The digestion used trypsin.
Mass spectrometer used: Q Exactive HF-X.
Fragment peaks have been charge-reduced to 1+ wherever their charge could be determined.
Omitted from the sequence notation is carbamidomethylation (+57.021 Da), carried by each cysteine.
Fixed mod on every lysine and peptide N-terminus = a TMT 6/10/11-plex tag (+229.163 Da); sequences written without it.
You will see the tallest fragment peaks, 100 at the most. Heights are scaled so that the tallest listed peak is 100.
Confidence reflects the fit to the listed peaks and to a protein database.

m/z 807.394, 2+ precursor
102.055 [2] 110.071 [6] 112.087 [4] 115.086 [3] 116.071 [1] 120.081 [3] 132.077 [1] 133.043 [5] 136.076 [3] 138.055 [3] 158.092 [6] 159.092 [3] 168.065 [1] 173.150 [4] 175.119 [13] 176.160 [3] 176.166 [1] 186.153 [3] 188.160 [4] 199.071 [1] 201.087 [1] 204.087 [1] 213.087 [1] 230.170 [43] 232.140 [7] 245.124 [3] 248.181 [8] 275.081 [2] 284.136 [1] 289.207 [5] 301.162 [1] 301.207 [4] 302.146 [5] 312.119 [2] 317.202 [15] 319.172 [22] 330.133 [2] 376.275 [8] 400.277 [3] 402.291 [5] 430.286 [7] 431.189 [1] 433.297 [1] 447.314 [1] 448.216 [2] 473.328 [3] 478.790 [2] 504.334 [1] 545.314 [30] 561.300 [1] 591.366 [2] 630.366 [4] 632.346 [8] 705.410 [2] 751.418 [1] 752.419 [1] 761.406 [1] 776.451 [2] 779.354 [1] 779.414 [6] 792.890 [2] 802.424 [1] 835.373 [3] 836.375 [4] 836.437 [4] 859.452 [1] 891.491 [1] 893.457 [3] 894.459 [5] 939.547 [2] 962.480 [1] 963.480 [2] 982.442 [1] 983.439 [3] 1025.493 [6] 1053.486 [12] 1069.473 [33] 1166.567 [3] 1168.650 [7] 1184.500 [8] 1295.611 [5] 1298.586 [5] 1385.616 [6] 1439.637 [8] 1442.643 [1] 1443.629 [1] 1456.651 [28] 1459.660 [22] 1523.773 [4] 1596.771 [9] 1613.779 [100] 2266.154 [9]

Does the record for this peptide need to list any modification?
Modified: yes (deamidation on N3).

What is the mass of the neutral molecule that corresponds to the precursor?
Multiplying (m/z − 1.00728) by 2 gives a neutral mass of 1612.773 Da.

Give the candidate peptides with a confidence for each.
  SLN[+0.9840]SFGGCLEGSR [near certain]

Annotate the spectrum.
102.06,imm(E)
112.09,imm(R-NH3)
120.08,imm(F)
133.04,imm(C(cam))
158.09,y1-NH3
175.12,y1
230.17,cleaved tag
245.12,y2-NH3
275.08,internal GGC
289.21,a1
301.16,y3-H2O
302.15,y3-NH3
317.20,b1
319.17,y3
402.29,a2
430.29,b2
431.19,y4-NH3
448.22,y4
545.31,b3
561.30,y5
632.35,b4
751.42,a5
761.41,b5-H2O
779.41,b5
835.37,y8
836.44,b6
893.46,b7
982.44,y9
1025.49,a8
1053.49,b8
1069.47,y10
1166.57,b9
1184.50,y11
1295.61,b10
1613.78,precursor

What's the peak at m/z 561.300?
m/z 561.300 corresponds to y5, i.e. the last 5 residues (LEGSR), charge 1+.

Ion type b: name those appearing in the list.
b1, b2, b3, b4, b5, b6, b7, b8, b9 and b10.

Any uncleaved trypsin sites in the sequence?
Missed cleavages: none.

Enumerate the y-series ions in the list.
y1, y3, y4, y5, y8, y9, y10 and y11.